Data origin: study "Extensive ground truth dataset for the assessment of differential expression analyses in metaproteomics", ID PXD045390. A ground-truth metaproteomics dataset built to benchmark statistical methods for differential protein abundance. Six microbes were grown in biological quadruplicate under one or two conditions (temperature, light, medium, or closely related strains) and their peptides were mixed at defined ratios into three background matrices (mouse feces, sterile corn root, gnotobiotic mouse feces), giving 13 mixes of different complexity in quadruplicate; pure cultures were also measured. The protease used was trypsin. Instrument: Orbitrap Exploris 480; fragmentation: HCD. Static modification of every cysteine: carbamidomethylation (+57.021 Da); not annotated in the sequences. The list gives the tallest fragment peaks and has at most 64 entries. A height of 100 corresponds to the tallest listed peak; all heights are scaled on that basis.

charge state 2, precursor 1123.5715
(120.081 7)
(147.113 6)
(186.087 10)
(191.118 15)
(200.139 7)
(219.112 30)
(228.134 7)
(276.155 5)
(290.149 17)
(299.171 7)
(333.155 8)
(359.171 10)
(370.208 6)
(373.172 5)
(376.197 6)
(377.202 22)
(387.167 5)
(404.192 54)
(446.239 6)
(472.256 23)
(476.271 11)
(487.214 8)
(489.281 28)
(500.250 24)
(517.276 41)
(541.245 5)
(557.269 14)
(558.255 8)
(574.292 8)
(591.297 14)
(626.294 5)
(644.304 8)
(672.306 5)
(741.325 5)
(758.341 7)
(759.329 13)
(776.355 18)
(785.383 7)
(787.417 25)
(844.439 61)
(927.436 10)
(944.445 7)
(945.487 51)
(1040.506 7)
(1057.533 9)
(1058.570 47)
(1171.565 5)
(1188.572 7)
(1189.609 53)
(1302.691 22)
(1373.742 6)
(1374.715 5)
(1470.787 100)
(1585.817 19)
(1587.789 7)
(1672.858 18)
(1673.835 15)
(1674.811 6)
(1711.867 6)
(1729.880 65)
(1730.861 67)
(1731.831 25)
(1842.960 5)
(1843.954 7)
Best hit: AFANIGSDPALMLTGPVDVTEK (firm)
Molecular formula: C99H160N24O33S; Matched intensity: 81%; Backbone bonds with an ion: 19 of 21; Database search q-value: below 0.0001; Observed mass: 2245.128 Da; Residues whose order the peaks leave open: A1-F2, P16-V17
Fragment ions:
m/z 1470.787: y14
m/z 1729.880: y17
m/z 844.439: y8
m/z 404.192: b4
m/z 1189.609: y11
m/z 945.487: y9
m/z 1058.570: y10
m/z 517.276: b5
m/z 219.112: b2
m/z 489.281: a5
m/z 787.417: y7
m/z 500.250: b5-NH3
m/z 377.202: y3
m/z 1302.691: y12
m/z 1585.817: y15
m/z 776.355: b8
m/z 1672.858: y16
m/z 290.149: b3
m/z 191.118: a2
m/z 591.297: y5
m/z 557.269: b6-NH3
m/z 759.329: b8-NH3
m/z 476.271: y4
m/z 186.087: int. AN
m/z 1057.533: b11
m/z 333.155: int. FAN
m/z 644.304: b7-NH3
m/z 574.292: b6
m/z 200.139: int. NI-CO
m/z 758.341: b8-H2O
m/z 228.134: int. NI
m/z 1040.506: b11-NH3
m/z 1188.572: b12
m/z 120.081: immonium F
m/z 1843.954: y18 isotope
m/z 299.171: int. ANI
m/z 944.445: b10
m/z 1373.742: y13
m/z 147.113: y1
m/z 376.197: a4
m/z 446.239: int. FANI
m/z 1711.867: y17-H2O
m/z 1842.960: y18
m/z 373.172: int. IGSD
m/z 276.155: y2
m/z 387.167: b4-NH3